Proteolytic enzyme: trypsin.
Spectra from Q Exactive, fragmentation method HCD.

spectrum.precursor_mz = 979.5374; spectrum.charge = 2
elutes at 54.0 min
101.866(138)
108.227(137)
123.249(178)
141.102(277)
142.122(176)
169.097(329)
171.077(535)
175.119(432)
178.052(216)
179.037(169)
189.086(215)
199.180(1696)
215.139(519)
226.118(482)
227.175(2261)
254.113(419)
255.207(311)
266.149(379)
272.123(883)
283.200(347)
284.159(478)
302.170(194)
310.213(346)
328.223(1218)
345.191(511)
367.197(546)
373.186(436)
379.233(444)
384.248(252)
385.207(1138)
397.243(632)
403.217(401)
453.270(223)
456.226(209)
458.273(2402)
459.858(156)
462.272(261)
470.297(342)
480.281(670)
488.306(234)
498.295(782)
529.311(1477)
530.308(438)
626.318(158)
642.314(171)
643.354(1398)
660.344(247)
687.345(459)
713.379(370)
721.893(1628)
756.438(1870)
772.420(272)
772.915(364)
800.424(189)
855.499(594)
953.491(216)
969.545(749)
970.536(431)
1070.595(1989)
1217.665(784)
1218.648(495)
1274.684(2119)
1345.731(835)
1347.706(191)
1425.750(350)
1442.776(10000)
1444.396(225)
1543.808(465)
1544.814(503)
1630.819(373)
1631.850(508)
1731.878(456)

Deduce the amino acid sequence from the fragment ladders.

Given a precursor m/z of 979.5374 and a charge of 2+, the neutral mass equals 1957.060 Da.

y ions, from the C-terminus, starting at water plus a proton (19.018):
y1 175.119: +156.101 = R
y ion 458.273: +283.154 = an open gap
y ion 529.311: +71.038 = A
y ion 643.354: +114.043 = N
y ion 756.438: +113.084 = L/I
y ion 855.499: +99.061 = V
y ion 969.545: +114.046 = N
y ion 1070.595: +101.050 = T
y ion 1217.665: +147.070 = F
y ion 1274.684: +57.019 = G
y ion 1345.731: +71.047 = A
y ion 1442.776: +97.045 = P
y ion 1543.808: +101.032 = T
The gap from the last y ion to the whole peptide (MH+) is 414.26, which corresponds to an open gap

b series, read from the N-terminus, beginning at a proton (1.007):
b2 227.175: +226.168 = a mass that would fit L/I + L/I
b3 328.223: +101.048 = T

Between the cleavages of b 328.223 and y 1543.808, by the precursor mass: 87.04 = S

Sequence with mass gaps: [gap 226.168]TSTPAGFTNVLNA[gap 283.154]R. I and L are not distinguished.

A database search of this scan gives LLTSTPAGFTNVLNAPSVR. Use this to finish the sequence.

Gap 226.168 -> LL (226.168)
Gap 283.154 -> PSV (283.153)
Whole peptide: calculated 1957.063 Da, measured 1957.060.

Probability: 99%
What each peak is: internal PA-CO (141.102) | internal PA (169.097) | internal TS-H2O (171.077) | y1+ (175.119) | internal TS (189.086) | a2+ (199.180) | internal LT (215.139) | internal PAG (226.118) | b2+ (227.175) | internal PSV-H2O (266.149) | internal PSV (284.159) | internal LTS (302.170) | b3-H2O+ (310.213) | b3+ (328.223) | internal PAGF (373.186) | b4-H2O+ (397.243) | internal LTST (403.217) | y4+ (458.273) | b5-H2O+ (498.295) | y5+ (529.311) | y6-NH3+ (626.318) | y6+ (643.354) | y14-NH3++ (713.379) | y14++ (721.893) | y7+ (756.438) | y15++ (772.420) | y15++ M+1 (772.915) | y8+ (855.499) | y9+ (969.545) | prec-H2O++ (970.536) | y10+ (1070.595) | y11+ (1217.665) | y12+ (1274.684) | y13+ (1345.731) | y14-NH3+ (1425.750) | y14+ (1442.776) | y15+ (1543.808) | y15+ M+1 (1544.814)